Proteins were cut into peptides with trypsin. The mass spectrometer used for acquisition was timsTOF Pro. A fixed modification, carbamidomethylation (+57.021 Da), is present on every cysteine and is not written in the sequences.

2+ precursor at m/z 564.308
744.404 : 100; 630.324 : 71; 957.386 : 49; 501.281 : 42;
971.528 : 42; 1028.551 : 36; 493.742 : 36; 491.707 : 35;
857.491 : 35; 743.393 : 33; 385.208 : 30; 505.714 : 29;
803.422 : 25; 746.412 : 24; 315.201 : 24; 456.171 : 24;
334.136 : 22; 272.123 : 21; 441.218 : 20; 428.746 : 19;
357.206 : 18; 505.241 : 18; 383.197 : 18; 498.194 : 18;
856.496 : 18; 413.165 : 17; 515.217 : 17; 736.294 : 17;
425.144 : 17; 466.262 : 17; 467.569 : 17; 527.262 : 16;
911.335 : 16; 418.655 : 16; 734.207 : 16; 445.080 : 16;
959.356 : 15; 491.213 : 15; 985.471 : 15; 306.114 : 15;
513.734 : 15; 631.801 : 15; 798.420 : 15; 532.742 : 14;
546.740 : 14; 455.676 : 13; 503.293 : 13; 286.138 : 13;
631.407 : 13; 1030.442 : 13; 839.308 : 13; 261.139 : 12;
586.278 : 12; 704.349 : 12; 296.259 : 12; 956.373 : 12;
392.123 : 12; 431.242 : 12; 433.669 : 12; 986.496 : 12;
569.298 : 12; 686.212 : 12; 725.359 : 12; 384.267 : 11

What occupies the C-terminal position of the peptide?
K = lysine.

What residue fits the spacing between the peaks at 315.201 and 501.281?
Taking the difference yields 186.080, in agreement with tryptophan (W), residue mass 186.079.

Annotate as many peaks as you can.
315.20 → y3
501.28 → y4
630.32 → y5
856.50 → y7
428.75 → y7(2+)
971.53 → y8
1028.55 → y9
272.12 → b3
385.21 → b4
286.14 → internal GDL

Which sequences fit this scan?
VGDLIEWPAK
Confidence: 0.99

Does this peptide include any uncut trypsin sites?
Missed sites: 0.

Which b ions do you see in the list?
b3 and b4.

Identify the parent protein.
Regulator of nucleoside diphosphate kinase (SAMN05444388_10536, A0A1M5NLG5), residues 102 to 111.

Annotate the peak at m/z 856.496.
The peak at m/z 856.496 is y7: the last 7 residues (LIEWPAK), charge 1+.